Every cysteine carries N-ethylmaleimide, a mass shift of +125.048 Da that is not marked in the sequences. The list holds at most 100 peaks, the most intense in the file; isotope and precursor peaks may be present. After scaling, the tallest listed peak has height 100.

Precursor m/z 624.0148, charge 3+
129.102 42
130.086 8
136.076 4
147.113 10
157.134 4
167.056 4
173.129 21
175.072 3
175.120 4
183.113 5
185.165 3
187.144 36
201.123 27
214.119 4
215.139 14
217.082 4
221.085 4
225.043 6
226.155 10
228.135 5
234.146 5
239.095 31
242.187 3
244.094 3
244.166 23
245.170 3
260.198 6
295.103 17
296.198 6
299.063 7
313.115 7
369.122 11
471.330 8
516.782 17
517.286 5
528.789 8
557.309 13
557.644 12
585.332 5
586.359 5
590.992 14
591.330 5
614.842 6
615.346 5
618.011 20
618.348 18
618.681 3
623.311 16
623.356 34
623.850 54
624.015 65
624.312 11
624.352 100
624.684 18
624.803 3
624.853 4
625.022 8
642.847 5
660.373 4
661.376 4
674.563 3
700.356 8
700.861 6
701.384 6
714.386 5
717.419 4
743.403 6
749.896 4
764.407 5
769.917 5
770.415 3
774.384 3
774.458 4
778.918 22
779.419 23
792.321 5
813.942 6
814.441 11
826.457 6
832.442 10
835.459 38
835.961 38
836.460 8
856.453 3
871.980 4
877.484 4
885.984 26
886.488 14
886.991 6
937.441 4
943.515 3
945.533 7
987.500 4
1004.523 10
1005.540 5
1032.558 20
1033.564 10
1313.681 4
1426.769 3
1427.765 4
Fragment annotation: [(147.113, "y(1) +K"), (244.166, "y(2) +P"), (471.330, "y(4) +VK"), (586.359, "y(5) +D"), (701.384, "y(6) +D"), (943.515, "y(8) +EL"), (743.403, "y(12)²⁺"), (778.918, "y(13)²⁺ +A"), (835.459, "y(14)²⁺ +I"), (557.309, "y(14)³⁺"), (885.984, "y(15)²⁺ +T"), (590.992, "y(15)³⁺"), (201.123, "b(2) +VT"), (528.789, "b(9)²⁺"), (585.332, "b(10)²⁺ +L"), (642.847, "b(11)²⁺ +D"), (700.356, "b(12)²⁺ +D"), (749.896, "b(13)²⁺ +V"), (813.942, "b(14)²⁺ +K"), (129.102, "y(1)-H2O"), (130.086, "y(1)-NH3"), (226.155, "y(2)-H2O"), (769.917, "y(13)-H2O²⁺"), (826.457, "y(14)-H2O²⁺"), (877.484, "y(15)-NH3²⁺"), (183.113, "b(2)-H2O"), (296.198, "b(3)-H2O"), (173.129, "a(2)"), (618.011, "precursor-H2O³⁺"), (624.015, "precursor³⁺"), (245.170, "y(2) iso1"), (557.644, "y(14)³⁺ iso1"), (591.330, "y(15)³⁺ iso1"), (618.348, "precursor-H2O³⁺ iso1"), (618.681, "precursor-H2O³⁺ iso2"), (624.352, "precursor³⁺ iso1"), (624.684, "precursor³⁺ iso2"), (625.022, "precursor³⁺ iso3"), (700.861, "b(12)²⁺ iso1"), (770.415, "y(13)-H2O²⁺ iso1"), (779.419, "y(13)²⁺ iso1"), (814.441, "b(14)²⁺ iso1"), (835.961, "y(14)²⁺ iso1"), (836.460, "y(14)²⁺ iso2"), (886.488, "y(15)²⁺ iso1"), (886.991, "y(15)²⁺ iso2")]
Match: VTIAEREKELDDVKPK (0.99)
PTMs: none
Calculated monoisotopic mass: 1869.0207 Da
Precursor mass error: +1.0 ppm
Matched intensity: 60%
Bonds covered: 12 of 15
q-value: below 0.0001

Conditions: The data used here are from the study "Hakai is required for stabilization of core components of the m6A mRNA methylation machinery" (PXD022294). Sampled organism(s): Drosophila melanogaster. The proteins had been digested by trypsin. Spectra from Q Exactive Plus, fragmentation method HCD.